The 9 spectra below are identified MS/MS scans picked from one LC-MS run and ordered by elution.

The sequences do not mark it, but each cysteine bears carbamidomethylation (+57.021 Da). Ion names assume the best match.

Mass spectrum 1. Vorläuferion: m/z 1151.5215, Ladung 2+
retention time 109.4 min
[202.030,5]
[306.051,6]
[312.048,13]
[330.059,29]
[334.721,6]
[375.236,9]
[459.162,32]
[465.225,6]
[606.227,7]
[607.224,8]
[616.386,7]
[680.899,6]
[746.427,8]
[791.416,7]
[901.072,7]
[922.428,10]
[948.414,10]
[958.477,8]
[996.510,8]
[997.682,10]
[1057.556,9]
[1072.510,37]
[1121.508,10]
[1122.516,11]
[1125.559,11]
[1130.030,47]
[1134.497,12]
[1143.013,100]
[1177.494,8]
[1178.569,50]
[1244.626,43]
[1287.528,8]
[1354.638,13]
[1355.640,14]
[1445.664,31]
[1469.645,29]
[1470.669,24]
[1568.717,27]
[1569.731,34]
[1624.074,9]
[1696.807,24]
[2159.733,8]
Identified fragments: y3+ = 375.236, y5+ = 616.386, y8+ = 996.510, y9+ = 1125.559, y11+ = 1354.638, y12+ = 1469.645, y13+ = 1568.717, y14+ = 1696.807, y15++ = 922.428, y17++ = 1072.510, b3+ = 459.162, b4+ = 606.227, b7+ = 948.414, b9+ = 1177.494, precursor-NH3++ = 1143.013, y11+ iso1 = 1355.640, y13+ iso1 = 1569.731
ID: [+43.0058]-DYHFKVDNDENEHQLSLR
Reliability: secure

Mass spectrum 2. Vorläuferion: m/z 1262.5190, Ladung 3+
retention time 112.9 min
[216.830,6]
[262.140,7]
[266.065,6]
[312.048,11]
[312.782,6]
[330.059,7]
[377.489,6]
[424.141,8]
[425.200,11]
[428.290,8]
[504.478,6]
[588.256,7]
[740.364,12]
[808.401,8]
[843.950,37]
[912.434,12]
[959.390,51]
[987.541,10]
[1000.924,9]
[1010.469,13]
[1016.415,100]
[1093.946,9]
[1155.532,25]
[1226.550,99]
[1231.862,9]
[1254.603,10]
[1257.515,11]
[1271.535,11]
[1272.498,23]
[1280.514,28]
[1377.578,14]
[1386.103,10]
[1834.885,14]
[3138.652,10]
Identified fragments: y2+ = 262.140, y3+ = 425.200, y4+ = 588.256, y7+ = 959.390, y8+ = 1016.415, y10+ = 1226.550, b7+ = 740.364, b12+ = 1155.532, b20++ = 1000.924, b22++ = 1093.946, b25++ = 1280.514
ID: PVNGEDKGDSGVDTQNSEGNADEEDPLGPNCYYDK
Reliability: probable

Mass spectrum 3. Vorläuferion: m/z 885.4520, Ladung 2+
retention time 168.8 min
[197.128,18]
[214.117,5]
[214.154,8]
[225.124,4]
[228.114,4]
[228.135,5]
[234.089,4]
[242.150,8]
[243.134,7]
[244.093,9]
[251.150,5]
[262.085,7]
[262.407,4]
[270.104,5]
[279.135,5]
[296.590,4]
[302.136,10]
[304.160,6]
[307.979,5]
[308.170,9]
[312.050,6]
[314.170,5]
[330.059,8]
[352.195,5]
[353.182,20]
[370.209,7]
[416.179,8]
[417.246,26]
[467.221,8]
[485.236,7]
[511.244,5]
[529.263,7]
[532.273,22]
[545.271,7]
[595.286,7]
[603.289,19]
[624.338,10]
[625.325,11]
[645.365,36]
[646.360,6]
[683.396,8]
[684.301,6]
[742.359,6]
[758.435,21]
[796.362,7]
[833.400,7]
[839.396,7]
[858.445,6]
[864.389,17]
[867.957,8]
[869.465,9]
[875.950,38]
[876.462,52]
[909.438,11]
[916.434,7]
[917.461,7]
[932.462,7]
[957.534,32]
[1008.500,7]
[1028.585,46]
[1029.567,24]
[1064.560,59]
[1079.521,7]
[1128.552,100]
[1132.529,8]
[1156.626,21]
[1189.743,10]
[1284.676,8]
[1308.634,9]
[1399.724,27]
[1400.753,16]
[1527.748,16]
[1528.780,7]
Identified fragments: y2+ = 304.160, y3+ = 417.246, y4+ = 532.273, y5+ = 645.365, y6+ = 758.435, y8+ = 957.534, y9+ = 1028.585, y10+ = 1156.626, y11+ = 1284.676, y12+ = 1399.724, y13+ = 1527.748, b2+ = 242.150, b3+ = 370.209, b4+ = 485.236, y7-NH3+ = 869.465, b2-NH3+ = 225.124, b3-H2O+ = 352.195, b3-NH3+ = 353.182, b4-H2O+ = 467.221, b5-H2O+ = 595.286, a2+ = 214.154, precursor-H2O++ = 875.950, precursor-NH3++ = 876.462, int LE = 243.134, int QD = 244.093
ID: QLQDQQAAQILDLER selected as M+1
Reliability: probable

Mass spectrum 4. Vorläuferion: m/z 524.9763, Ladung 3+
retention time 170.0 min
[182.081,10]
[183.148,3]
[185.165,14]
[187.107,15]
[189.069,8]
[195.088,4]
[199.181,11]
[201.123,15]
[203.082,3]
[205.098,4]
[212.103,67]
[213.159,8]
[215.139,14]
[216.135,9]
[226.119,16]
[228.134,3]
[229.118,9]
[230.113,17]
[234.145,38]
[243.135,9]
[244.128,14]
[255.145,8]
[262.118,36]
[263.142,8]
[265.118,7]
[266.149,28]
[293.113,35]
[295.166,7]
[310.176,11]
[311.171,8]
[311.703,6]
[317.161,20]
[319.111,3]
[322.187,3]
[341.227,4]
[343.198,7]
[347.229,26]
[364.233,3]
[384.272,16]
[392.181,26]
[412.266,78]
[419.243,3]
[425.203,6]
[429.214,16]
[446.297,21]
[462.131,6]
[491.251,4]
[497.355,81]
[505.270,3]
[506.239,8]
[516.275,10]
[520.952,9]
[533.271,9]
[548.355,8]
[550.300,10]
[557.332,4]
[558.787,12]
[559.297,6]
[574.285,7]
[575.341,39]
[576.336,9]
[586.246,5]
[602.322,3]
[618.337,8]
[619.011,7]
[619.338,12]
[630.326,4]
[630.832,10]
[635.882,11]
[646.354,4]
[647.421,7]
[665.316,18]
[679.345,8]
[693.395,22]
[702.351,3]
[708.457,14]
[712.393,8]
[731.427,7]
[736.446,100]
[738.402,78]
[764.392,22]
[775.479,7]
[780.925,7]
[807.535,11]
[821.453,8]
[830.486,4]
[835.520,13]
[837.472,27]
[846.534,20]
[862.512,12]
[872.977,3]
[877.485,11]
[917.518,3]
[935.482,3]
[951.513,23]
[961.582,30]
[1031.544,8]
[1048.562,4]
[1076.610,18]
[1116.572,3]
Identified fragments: y2+ = 234.145, y3+ = 347.229, y4+ = 446.297, y5+ = 575.341, y6+ = 738.402, y7+ = 837.472, y7++ = 419.243, y8+ = 951.513, y9+ = 1048.562, b3+ = 341.227, b4+ = 412.266, b6++ = 311.703, b7+ = 736.446, b8+ = 835.520, y2-H2O+ = 216.135, y4-NH3++ = 215.139, y5-H2O+ = 557.332, y9-NH3+ = 1031.544, y9-NH3++ = 516.275, a4+ = 384.272, int PNV = 311.171, int VYE = 392.181, int VYEV = 491.251
ID: RLAALPNVYEVISK
Reliability: secure

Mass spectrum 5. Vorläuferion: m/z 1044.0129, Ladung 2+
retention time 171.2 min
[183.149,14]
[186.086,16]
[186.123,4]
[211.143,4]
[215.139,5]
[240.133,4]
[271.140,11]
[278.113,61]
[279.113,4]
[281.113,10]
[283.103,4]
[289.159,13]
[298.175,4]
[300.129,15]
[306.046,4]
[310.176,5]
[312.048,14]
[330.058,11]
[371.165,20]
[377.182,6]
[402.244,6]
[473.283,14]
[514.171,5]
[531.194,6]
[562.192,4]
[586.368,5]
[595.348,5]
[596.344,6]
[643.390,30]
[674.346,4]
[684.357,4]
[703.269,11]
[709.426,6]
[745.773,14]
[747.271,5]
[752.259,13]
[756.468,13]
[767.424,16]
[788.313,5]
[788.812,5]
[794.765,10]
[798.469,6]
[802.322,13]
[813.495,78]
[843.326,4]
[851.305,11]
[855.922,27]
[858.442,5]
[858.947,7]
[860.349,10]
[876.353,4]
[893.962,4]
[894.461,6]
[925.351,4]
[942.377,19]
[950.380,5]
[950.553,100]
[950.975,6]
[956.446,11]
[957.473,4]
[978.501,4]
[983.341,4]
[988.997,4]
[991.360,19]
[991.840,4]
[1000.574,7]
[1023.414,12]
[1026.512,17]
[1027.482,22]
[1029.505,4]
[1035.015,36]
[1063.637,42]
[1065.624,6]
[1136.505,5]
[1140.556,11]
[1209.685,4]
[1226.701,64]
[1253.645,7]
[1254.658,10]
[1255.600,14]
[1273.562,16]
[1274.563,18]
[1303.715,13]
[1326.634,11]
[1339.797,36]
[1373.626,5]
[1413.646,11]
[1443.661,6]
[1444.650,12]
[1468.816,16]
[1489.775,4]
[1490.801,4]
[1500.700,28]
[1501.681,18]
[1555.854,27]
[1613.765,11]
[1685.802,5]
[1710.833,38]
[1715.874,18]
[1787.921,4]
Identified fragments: y2+ = 289.159, y3+ = 402.244, y4+ = 473.283, y5+ = 586.368, y6+ = 643.390, y7+ = 756.468, y8+ = 813.495, y9+ = 950.553, y10+ = 1063.637, y11+ = 1226.701, y12+ = 1339.797, y13+ = 1468.816, y14+ = 1555.854, y15+ = 1715.874, y15++ = 858.442, y16++ = 893.962, y17++ = 950.975, b2+ = 186.086, b3+ = 300.129, b4+ = 371.165, b5+ = 531.194, b7+ = 747.271, b8+ = 860.349, b9+ = 1023.414, b10+ = 1136.505, b11+ = 1273.562, b13+ = 1443.661, b14+ = 1500.700, b15+ = 1613.765, y11-NH3+ = 1209.685, b3-NH3+ = 283.103, b5-NH3+ = 514.171, b8-NH3+ = 843.326, precursor-NH3++ = 1035.015, y15++ iso1 = 858.947, y16++ iso1 = 894.461, b11+ iso1 = 1274.563
ID: GQNACSEIYIHGLGLAINR selected as M+1
Reliability: probable

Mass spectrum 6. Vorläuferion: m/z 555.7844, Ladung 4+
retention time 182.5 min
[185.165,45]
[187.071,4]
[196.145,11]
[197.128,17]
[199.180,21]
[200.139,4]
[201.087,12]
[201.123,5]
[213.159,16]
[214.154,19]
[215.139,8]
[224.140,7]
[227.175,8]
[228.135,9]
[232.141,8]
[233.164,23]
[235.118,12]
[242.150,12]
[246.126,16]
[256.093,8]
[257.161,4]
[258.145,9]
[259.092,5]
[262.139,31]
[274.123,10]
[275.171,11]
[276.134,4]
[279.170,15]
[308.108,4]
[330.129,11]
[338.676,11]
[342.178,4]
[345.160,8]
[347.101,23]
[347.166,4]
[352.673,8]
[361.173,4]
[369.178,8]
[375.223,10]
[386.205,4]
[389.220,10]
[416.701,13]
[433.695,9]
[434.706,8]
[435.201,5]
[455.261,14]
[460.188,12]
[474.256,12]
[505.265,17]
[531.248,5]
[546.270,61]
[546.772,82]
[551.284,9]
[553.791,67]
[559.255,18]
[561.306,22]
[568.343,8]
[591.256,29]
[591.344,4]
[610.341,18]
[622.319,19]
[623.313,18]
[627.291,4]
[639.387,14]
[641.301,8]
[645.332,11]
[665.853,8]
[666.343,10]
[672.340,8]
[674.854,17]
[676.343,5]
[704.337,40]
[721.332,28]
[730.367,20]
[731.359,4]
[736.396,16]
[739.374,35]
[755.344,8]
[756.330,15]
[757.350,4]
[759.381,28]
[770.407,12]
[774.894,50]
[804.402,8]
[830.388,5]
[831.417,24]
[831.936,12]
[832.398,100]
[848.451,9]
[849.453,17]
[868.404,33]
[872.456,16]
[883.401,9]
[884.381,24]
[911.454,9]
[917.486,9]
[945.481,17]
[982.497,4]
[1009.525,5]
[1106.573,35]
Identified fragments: y2+ = 275.171, y4+ = 551.284, y5+ = 622.319, y6+ = 759.381, y7+ = 872.456, y8+ = 1009.525, y8++ = 505.265, y9+ = 1106.573, y9++ = 553.791, y10++ = 610.341, y11++ = 674.854, y12++ = 739.374, y13++ = 774.894, y15++ = 911.454, b2+ = 213.159, b5+ = 559.255, b6+ = 672.340, y2-H2O+ = 257.161, y2-NH3+ = 258.145, y3-H2O+ = 386.205, y11-H2O++ = 665.853, y11-NH3++ = 666.343, y12-H2O++ = 730.367, a2+ = 185.165, int AEE = 330.129, int ACL = 345.160, int N[+0.9840]AC = 347.101, int N[+0.9840]ACL = 460.188
ID: LVN[+0.9840]ACLAEELPHIHAFEQK
Reliability: secure

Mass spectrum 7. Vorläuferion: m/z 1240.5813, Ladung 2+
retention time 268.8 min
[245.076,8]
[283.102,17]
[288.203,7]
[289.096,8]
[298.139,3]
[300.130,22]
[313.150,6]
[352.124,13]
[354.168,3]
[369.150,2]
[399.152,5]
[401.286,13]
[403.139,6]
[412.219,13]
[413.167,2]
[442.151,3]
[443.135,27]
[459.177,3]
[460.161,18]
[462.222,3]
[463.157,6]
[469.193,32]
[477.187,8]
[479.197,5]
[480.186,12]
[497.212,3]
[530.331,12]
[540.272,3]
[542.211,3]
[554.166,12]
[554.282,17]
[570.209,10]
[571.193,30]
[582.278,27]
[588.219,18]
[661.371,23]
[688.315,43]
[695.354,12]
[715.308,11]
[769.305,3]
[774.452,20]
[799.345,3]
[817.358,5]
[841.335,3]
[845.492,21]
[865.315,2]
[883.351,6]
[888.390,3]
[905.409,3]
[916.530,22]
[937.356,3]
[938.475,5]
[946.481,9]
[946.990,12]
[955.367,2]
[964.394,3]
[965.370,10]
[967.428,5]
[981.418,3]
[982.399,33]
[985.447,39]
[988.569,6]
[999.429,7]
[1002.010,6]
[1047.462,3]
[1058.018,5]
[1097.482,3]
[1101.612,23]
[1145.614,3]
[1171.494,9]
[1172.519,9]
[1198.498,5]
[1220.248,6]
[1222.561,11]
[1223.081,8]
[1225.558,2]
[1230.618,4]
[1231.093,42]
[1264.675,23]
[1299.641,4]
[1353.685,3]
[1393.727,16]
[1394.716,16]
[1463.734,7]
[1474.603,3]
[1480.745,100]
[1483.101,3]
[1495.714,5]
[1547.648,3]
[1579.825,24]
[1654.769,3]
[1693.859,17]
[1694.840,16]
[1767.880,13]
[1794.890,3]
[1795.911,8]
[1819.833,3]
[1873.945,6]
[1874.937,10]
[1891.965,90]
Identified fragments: y2+ = 288.203, y3+ = 401.286, y4+ = 530.331, y5+ = 661.371, y6+ = 774.452, y7+ = 845.492, y8+ = 916.530, y10+ = 1101.612, y11+ = 1264.675, y12+ = 1393.727, y13+ = 1480.745, y14+ = 1579.825, y15+ = 1693.859, y16+ = 1794.890, y17+ = 1891.965, y17++ = 946.481, b3+ = 300.130, b4+ = 460.161, b5+ = 588.219, b9+ = 999.429, y13-NH3+ = 1463.734, y17-H2O+ = 1873.945, y17-NH3+ = 1874.937, y18-NH3++ = 1002.010, b3-NH3+ = 283.102, b4-H2O+ = 442.151, b4-NH3+ = 443.135, b5-H2O+ = 570.209, b5-NH3+ = 571.193, b9-H2O+ = 981.418, b9-NH3+ = 982.399, b13-H2O+ = 1474.603, precursor-H2O++ = 1231.093, int CQ = 289.096, int PTN = 313.150, int NCQ = 403.139, int PTNV = 412.219, y17++ iso1 = 946.990
ID: QGNCQPTNVSEYNAAALMELLR selected as M+1
Reliability: probable

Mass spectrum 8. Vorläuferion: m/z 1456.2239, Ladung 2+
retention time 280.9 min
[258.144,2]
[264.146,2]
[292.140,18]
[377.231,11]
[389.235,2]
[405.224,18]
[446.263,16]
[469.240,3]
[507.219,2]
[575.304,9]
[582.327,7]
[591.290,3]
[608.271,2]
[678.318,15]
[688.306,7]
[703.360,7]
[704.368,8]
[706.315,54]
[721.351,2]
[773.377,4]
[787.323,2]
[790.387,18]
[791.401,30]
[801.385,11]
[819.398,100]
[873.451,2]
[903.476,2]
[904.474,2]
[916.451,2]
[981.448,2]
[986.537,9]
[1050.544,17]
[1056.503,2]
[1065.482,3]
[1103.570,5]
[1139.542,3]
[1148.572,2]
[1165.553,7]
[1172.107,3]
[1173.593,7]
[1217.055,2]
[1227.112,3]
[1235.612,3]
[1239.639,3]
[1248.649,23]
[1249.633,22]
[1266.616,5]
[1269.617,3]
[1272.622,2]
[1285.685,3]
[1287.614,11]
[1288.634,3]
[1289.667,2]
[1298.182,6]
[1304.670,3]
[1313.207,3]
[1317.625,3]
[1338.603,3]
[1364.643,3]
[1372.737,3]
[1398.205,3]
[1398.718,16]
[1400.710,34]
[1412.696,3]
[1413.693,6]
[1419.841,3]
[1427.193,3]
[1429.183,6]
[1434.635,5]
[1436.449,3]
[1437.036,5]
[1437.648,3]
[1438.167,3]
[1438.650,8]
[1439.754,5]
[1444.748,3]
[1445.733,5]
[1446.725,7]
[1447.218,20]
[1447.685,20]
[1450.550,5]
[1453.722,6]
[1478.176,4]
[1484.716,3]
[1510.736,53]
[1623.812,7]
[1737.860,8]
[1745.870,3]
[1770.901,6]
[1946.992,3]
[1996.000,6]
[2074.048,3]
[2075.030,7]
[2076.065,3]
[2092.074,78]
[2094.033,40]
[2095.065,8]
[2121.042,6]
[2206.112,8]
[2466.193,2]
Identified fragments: y3+ = 389.235, y4+ = 446.263, y5+ = 575.304, y6+ = 703.360, y7+ = 790.387, y8+ = 903.476, y9+ = 1050.544, y10+ = 1165.553, y11+ = 1266.616, y12+ = 1413.693, y13+ = 1510.736, y14+ = 1623.812, y15+ = 1737.860, y19+ = 2092.074, y23++ = 1248.649, y26++ = 1398.205, b7+ = 706.315, b8+ = 819.398, b9+ = 916.451, b12+ = 1173.593, b13+ = 1287.614, b14+ = 1400.710, b17+ = 1745.870, b17++ = 873.451, b20+ = 2121.042, y7-NH3+ = 773.377, y19-H2O+ = 2074.048, y19-NH3+ = 2075.030, y23-H2O++ = 1239.639, y24-NH3++ = 1304.670, b7-H2O+ = 688.306, b8-H2O+ = 801.385, b11-H2O+ = 1056.503, b13-H2O+ = 1269.617, a3+ = 258.144, a7+ = 678.318, a8+ = 791.401, precursor-H2O++ = 1446.725, precursor-NH3++ = 1447.218, int PGH = 292.140, int PGHI = 405.224, int PGTVN = 469.240, int PGTVNI = 582.327, int PFTDF = 608.271, int PFTDFL = 721.351, y6+ iso1 = 704.368, y8+ iso1 = 904.474, y26++ iso1 = 1398.718
ID: DGIEPGHIPGTVNIPFTDFLSQEGLEK selected as M+1
Reliability: probable

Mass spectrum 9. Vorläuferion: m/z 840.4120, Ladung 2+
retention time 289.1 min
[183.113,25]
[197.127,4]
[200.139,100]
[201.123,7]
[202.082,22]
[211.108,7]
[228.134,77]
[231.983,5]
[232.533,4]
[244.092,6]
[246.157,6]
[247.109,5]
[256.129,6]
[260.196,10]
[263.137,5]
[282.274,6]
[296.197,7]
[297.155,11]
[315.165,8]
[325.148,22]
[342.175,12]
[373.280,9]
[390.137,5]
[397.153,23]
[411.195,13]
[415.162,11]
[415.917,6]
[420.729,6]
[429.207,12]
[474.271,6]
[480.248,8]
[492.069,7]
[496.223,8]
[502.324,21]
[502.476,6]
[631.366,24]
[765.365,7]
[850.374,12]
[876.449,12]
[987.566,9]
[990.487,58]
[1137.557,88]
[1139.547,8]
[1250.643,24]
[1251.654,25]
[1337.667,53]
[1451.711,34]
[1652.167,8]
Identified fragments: y2+ = 260.196, y3+ = 373.280, y4+ = 502.324, y5+ = 631.366, y7+ = 876.449, y8+ = 990.487, y9+ = 1137.557, y10+ = 1250.643, y11+ = 1337.667, y12+ = 1451.711, b2+ = 228.134, b3+ = 342.175, b4+ = 429.207, b2-NH3+ = 211.108, b3-NH3+ = 325.148, b4-H2O+ = 411.195, a2+ = 200.139, int SL-H2O = 183.113, int SL = 201.123, int NS = 202.082, int LNS-H2O = 297.155, int LNS = 315.165, y10+ iso1 = 1251.654
ID: NLNSLFNNMEELIK selected as M+1
Reliability: probable

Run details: In terms of species, the sample is from Homo sapiens. The sample: material: cell lysate tryptic digest; method: 1D RP UHPLC-MS/MS, 360 min gradient. The proteins underwent trypsin digestion. Fragmentation by HCD.